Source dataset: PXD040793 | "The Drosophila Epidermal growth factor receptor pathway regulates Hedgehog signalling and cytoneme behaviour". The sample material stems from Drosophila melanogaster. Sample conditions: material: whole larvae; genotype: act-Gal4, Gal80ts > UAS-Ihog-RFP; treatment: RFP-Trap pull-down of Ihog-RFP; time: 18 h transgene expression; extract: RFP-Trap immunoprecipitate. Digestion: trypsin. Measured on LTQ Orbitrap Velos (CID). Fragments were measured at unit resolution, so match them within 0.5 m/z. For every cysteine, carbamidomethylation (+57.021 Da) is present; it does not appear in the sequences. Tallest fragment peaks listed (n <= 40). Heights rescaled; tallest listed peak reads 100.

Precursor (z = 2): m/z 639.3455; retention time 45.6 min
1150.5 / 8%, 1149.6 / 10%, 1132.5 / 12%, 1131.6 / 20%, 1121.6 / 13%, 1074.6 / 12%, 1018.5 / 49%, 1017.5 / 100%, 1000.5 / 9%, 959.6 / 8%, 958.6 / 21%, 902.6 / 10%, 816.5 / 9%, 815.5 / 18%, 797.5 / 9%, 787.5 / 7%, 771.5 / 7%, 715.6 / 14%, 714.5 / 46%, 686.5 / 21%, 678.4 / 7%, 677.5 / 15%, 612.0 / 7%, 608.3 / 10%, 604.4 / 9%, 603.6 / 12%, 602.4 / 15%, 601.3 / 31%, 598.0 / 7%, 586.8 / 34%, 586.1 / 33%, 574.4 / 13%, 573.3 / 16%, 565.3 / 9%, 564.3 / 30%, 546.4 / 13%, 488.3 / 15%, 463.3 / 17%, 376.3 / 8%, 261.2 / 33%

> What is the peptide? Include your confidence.
  RYPALLTSDGGK 99%

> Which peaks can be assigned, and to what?
261.2 (y3), 376.3 (y4), 463.3 (y5), 488.3 (b4), 564.3 (y6), 565.3 (y6 iso1), 573.3 (a5), 601.3 (b5), 602.4 (b5 iso1), 677.5 (y7), 678.4 (y7 iso1), 686.5 (a6), 714.5 (b6), 715.6 (b6 iso1), 787.5 (a7), 797.5 (b7-H2O), 815.5 (b7), 816.5 (b7 iso1), 902.6 (b8), 958.6 (y10), 959.6 (y10 iso1), 1000.5 (b9-NH3), 1017.5 (b9), 1018.5 (b9 iso1), 1074.6 (b10), 1121.6 (y11), 1131.6 (b11), 1132.5 (b11 iso1)

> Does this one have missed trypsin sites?
1 missed: after R1.

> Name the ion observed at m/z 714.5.
The ion at m/z 714.5 is b6, corresponding to the first 6 residues (RYPALL), charge 1+.

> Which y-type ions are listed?
y3, y4, y5, y6, y7, y10 and y11.

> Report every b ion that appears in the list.
b4, b5, b6, b7, b8, b9, b10 and b11.